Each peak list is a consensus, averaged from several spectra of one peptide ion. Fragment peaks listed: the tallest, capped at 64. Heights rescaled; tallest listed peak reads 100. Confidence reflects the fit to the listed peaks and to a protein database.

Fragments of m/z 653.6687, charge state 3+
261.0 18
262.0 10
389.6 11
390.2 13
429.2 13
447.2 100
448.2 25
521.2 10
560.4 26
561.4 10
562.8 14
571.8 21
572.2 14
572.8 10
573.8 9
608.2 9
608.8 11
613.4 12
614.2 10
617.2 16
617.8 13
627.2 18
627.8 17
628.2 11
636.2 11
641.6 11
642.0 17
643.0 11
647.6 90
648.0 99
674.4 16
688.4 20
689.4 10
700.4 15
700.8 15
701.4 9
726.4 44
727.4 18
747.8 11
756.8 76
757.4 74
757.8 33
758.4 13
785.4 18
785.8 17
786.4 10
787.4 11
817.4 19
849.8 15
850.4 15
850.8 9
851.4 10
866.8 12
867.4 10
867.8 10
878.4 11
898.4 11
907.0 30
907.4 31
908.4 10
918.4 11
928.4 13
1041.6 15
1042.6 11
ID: ILQEEISDLTEQLGEGGK
Match probability: 0.99
Other candidates: none
Calculated mass: 1957.9844 Da | Order not shown by the fragments: Q3-E5, S7-D8, E15-G16
Fragment assignments: y(4) (390.2) | y(5) (447.2) | y(6) (560.4) | y(7) (688.4) | y(8) (817.4) | y(9) (918.4) | y(12)^2 (617.2) | y(16)^2 (867.4) | b(5) (613.4) | b(6) (726.4) | b(8) (928.4) | b(9) (1041.6) | b(9)^2 (521.2) | b(10)^2 (571.8) | b(12)^2 (700.4) | b(13)^2 (756.8) | b(16)^2 (878.4) | b(17)^2 (907.4) | y(5)-H2O (429.2) | b(14)^2 or a(7) (785.4) | precursor-H2O^3 (648.0) | y(5) 13C (448.2) | y(6) 13C (561.4) | y(7) 13C (689.4) | b(6) 13C (727.4) | b(9) 13C (1042.6)

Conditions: Sample: Danio rerio. Peptide fragmentation: CID. Fragments were measured at unit resolution, so match them within 0.5 m/z.